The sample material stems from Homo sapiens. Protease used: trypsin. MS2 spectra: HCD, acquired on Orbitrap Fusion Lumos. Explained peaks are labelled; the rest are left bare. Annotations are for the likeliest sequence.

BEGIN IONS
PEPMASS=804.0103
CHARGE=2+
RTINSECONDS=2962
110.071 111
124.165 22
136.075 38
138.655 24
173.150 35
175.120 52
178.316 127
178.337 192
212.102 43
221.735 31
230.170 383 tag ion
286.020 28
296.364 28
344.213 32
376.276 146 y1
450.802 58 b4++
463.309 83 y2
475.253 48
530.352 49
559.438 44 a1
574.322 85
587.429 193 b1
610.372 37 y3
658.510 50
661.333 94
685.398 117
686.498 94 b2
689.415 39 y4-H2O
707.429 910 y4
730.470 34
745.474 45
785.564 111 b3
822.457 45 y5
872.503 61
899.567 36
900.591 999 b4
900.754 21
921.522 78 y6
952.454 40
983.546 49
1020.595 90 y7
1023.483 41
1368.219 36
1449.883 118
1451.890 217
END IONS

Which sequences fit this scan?
1) (tmt)-K(tmt)VVDPFSK(tmt) (confidence 99%)

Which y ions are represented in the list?
y1, y2, y3, y4, y5, y6 and y7.